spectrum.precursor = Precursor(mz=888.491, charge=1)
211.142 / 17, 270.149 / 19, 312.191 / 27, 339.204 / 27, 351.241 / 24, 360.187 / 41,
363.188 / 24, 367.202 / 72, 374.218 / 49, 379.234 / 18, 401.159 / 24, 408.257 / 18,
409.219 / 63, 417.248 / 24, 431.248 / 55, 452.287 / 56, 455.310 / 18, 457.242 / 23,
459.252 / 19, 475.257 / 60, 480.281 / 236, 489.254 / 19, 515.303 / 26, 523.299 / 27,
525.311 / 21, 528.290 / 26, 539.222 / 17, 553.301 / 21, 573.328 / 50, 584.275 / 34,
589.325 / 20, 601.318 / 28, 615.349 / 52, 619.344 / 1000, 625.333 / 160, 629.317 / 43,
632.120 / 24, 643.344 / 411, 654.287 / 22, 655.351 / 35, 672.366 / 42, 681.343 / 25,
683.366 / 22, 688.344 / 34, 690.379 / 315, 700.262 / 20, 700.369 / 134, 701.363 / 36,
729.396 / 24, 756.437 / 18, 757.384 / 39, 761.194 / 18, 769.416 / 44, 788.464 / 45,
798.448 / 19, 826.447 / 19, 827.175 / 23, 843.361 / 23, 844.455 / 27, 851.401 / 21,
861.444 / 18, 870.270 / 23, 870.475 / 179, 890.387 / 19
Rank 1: TPAPLYGGL (confidence 99%)
Mods: none
Chemical formula: C42H65N9O12
Explained intensity: 69%
Precursor neutral mass: 887.484 Da
Stretches of unproven order: T1-P2
Marked peaks: 619.344 y6+; 643.344 b6+; 690.379 y7+; 480.281 b5+; 870.475 precursor-H2O+; 625.333 b6-H2O+; 700.369 b7+; 367.202 b4+; 452.287 a5+; 615.349 a6+; 672.366 a7+; 757.384 b8+; 701.363 b7+ 13C; 339.204 a4+; 729.396 a8+; 270.149 b3+; 379.234 internal PAPL; 211.142 internal PL

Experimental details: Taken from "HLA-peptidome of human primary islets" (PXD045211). The specimen is from Homo sapiens. The study asks how interferon-alpha changes the HLA class I peptide repertoire presented by pancreatic beta cells, relevant to type 1 diabetes. This dataset holds the validation arm: HLA-I-bound peptides eluted from untreated primary human islet preparations from two non-diabetic donors, each injected twice. Experimental condition: material: pancreatic islets; clinical group: non-diabetic donor; treatment: none (untreated); extract: HLA class I-bound peptides (W6/32 immunoprecipitation). Sample preparation did not include digestion with a protease. Data were collected on timsTOF SCP.